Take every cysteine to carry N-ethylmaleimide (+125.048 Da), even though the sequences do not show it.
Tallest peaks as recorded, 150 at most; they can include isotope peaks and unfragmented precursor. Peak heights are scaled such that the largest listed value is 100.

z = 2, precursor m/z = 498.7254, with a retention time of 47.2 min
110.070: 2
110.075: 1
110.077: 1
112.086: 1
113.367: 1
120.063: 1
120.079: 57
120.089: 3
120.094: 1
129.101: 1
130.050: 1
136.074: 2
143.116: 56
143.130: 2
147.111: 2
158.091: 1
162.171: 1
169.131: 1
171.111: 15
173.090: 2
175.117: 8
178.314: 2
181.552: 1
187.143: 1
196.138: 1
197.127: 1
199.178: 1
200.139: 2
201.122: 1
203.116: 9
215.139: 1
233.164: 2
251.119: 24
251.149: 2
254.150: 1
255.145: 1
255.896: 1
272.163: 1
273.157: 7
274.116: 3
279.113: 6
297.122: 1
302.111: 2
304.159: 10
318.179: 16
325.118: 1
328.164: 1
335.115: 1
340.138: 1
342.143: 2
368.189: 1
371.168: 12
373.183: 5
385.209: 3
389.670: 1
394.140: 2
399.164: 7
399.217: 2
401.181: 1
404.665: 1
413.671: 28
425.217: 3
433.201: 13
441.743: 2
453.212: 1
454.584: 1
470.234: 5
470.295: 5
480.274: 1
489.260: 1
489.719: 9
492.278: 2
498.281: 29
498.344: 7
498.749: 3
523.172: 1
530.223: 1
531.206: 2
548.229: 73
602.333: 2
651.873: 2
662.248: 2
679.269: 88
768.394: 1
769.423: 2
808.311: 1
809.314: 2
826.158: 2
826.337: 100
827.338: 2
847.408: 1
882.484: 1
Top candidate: GLFMDEER - firm
PTMs: none | Elemental formula: C42H65N11O15S | Calculated monoisotopic mass: 995.4382 Da | Matched intensity: 75% | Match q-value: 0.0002 | Observed mass: 995.436 Da
Interpreted peaks: y6 826.337; y5 679.269; y4 548.229; imm(F) 120.079; a2 143.116; y6^2 413.671; internal FM-28 251.119; b3 318.179; b2 171.111; y3 433.201; y2 304.159; prec-18^2 489.719; y1 175.117; internal FM 279.113; internal FMD 394.140; y6 13C 827.338; y4-17 531.206; y5-17 662.248; y6-17 809.314; y4-18 530.223; y6-18^2 404.665; y5^2 340.138; y1-17 158.091; imm(R-17) 112.086

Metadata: The study covers Yarrowia lipolytica and Rhodotorula toruloides. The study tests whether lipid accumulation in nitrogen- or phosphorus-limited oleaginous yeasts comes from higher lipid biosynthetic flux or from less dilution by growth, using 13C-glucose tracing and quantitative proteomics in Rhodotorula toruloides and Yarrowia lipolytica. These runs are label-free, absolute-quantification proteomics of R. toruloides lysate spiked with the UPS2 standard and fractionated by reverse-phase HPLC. Sample details: strain: IFO0880; material: cells; method: label-free data-dependent acquisition, Orbitrap Fusion Lumos. Digestion enzyme: trypsin. Fragmentation technique: HCD.